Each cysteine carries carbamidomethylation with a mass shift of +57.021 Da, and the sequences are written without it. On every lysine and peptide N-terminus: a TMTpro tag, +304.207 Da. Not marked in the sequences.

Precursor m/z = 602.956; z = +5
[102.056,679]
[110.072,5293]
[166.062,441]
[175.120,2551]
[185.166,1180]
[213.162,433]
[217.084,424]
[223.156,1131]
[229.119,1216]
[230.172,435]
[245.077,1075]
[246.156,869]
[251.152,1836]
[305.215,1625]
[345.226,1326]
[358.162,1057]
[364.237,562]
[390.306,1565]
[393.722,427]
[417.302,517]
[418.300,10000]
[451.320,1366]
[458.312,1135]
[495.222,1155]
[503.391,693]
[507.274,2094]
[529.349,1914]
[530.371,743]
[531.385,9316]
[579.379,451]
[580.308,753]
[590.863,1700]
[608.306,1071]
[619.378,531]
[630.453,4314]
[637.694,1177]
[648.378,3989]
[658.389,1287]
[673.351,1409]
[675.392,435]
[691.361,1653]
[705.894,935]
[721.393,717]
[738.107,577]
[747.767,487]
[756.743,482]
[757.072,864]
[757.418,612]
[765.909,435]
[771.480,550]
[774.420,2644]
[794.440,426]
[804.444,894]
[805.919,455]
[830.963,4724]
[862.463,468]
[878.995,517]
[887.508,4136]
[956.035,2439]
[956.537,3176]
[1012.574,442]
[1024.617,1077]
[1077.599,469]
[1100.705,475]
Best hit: LIVLDEIHLLHDDRGPVLEALVAR
ID confidence: very strong
Could also be: -
Modified residues: only the fixed ones | Molecular formula: C130[13C]7H229N35[15N]2O38 | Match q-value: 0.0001 | Protein match: U5 small nuclear ribonucleoprotein 200 kDa helicase (Snrnp200, Q6P4T2) | Taxon: Mus musculus | Order not fixed by the main ion series: D5-E6, G15-V17
What each peak is: 102.06 = immonium E, 110.07 = immonium H, 175.12 = y1, 185.17 = int IV-CO, 213.16 = int IV, 217.08 = int DE-CO, 223.16 = int IH-CO, 229.12 = int LD, 245.08 = int DE, 246.16 = y2, 251.15 = int IH, 305.22 = tag ion, 345.23 = y3, 358.16 = int LDE, 364.24 = int IHL, 390.31 = a1, 418.30 = b1, 458.31 = y4, 495.22 = int DEIH, 503.39 = a2, 529.35 = y5, 531.39 = b2, 590.86 = y11^2, 619.38 = b8^2, 630.45 = b3, 637.69 = y17^3, 648.38 = y12^2, 658.39 = y6, 675.39 = y18^3, 705.89 = y13^2, 756.74 = y20^3, 757.07 = y20^3 M+1, 765.91 = y14-NH3^2, 771.48 = y7, 774.42 = y14^2, 794.44 = y21^3, 830.96 = y15^2, 879.00 = y16-NH3^2, 887.51 = y16^2, 956.04 = y17^2, 956.54 = y17^2 M+1, 1012.57 = y18^2, 1024.62 = y10, 1100.71 = b7

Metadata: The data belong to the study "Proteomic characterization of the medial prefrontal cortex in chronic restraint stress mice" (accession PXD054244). Sample from Mus musculus. Conditions of this sample: material: medial prefrontal cortex. Digest: trypsin. The measurements were made on Orbitrap Fusion Lumos.